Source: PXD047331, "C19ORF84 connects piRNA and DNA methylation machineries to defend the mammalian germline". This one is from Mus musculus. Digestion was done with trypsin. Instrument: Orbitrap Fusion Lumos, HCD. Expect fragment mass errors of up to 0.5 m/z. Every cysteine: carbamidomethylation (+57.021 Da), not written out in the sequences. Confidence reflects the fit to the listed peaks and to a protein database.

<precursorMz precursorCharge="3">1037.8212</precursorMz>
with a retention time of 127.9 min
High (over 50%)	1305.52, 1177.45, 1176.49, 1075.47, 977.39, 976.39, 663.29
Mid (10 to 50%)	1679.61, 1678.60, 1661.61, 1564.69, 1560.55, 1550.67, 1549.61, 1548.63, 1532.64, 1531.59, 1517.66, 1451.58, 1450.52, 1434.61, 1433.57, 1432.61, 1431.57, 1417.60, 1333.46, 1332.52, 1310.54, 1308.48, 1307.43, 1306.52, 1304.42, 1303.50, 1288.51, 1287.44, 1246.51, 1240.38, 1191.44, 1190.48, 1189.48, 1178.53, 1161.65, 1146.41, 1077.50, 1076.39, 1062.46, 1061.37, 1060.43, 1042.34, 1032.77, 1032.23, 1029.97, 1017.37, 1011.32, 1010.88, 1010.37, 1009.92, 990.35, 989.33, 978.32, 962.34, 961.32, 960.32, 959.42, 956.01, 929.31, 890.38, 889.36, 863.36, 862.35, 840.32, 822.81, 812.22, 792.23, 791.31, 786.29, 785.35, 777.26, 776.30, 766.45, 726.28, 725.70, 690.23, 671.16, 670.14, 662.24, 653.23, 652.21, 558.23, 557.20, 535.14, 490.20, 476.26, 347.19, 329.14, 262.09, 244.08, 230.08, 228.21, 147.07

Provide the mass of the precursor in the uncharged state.
(m/z − 1.00728) × 3 = 3110.442 Da.

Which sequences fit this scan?
#1 VKVDDLDGFAEGGM(+15.99)IDQETVNAEWETVK	very strong, 99%

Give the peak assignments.
* 147.07 = y1
* 347.19 = y3
* 476.26 = y4
* 662.24 = y5
* 791.31 = y6
* 862.35 = y7
* 976.39 = y8
* 1075.47 = y9
* 1176.49 = y10
* 1305.52 = y11
* 1548.63 = y13
* 962.34 = y17 2+
* 557.20 = b5
* 785.35 = b7
* 989.33 = b9
* 1060.43 = b10
* 1189.48 = b11
* 1246.51 = b12
* 1303.50 = b13
* 1450.52 = b14
* 725.70 = b14 2+
* 1678.60 = b16
* 840.32 = b16 2+
* 329.14 = y3-H2O
* 1288.51 = y11-NH3
* 1531.59 = y13-NH3
* 1009.92 = b19-H2O 2+
* 652.21 = b13 2+ or b6-H2O
* 959.42 = b18-H2O 2+ or y8-NH3
* 1661.61 = y14 or b16-NH3
* 786.29 = b7 M+1
* 792.23 = y6 M+1
* 863.36 = y7 M+1
* 977.39 = y8 M+1
* 1061.37 = b10 M+1
* 1076.39 = y9 M+1
* 1177.45 = y10 M+1
* 1190.48 = b11 M+1
* 1304.42 = b13 M+1
* 1306.52 = y11 M+1
* 1549.61 = y13 M+1
* 1679.61 = b16 M+1